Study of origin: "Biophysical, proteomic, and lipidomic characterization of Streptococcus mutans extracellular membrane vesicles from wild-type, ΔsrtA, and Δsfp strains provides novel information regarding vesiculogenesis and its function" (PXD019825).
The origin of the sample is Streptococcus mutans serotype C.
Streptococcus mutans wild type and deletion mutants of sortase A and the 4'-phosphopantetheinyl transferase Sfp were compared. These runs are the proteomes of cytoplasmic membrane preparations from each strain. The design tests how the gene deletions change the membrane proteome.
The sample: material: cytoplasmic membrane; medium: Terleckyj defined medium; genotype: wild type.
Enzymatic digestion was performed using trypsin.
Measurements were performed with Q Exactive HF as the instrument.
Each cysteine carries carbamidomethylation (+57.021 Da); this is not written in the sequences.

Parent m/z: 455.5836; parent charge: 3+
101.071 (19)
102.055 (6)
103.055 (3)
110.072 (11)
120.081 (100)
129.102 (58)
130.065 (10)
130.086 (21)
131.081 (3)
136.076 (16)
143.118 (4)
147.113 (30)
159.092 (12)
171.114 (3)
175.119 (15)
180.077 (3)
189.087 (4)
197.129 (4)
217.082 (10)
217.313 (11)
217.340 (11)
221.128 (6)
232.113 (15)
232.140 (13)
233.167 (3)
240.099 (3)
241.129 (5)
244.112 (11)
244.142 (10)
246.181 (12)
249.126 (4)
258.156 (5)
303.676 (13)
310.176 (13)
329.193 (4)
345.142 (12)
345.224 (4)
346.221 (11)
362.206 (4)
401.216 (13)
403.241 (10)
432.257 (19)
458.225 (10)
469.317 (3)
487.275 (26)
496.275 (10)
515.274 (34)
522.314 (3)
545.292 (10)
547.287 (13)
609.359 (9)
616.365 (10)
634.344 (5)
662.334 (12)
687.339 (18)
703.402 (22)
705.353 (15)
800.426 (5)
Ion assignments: 147.113 -> y1, 246.181 -> y2, 616.365 -> y5, 703.402 -> y6, 258.156 -> b2, 329.193 -> b3, 515.274 -> b4, 662.334 -> b5, 129.102 -> y1-H2O, 130.086 -> y1-NH3, 469.317 -> y4-H2O, 545.292 -> y9-H2O²⁺, 241.129 -> b2-NH3, 487.275 -> a4, 634.344 -> a5, 345.142 -> internal SEQ, 458.225 -> internal SEQL, 101.071 -> immonium Q, 102.055 -> immonium E, 120.081 -> immonium F, 159.092 -> immonium W
Peptide: TRAWFSEQLVK (prob. 0.99)
Elemental formula: C63H97N17O17
Explained intensity: 55%
Cleavages seen: 7 of 10
Protein match: Histidinol-phosphate aminotransferase (hisC, Q8DTQ4)
Residues: 268-278
Organism: Streptococcus mutans
Precursor neutral mass: 1363.729 Da
Likely co-fragmented peptide: GKTFLLGTDSLGR, 3+, precursor 455.59. Ions: 175.119 -> y1, 232.140 -> y2, 345.224 -> y3, 432.257 -> y4, 547.287 -> y5, 705.353 -> y7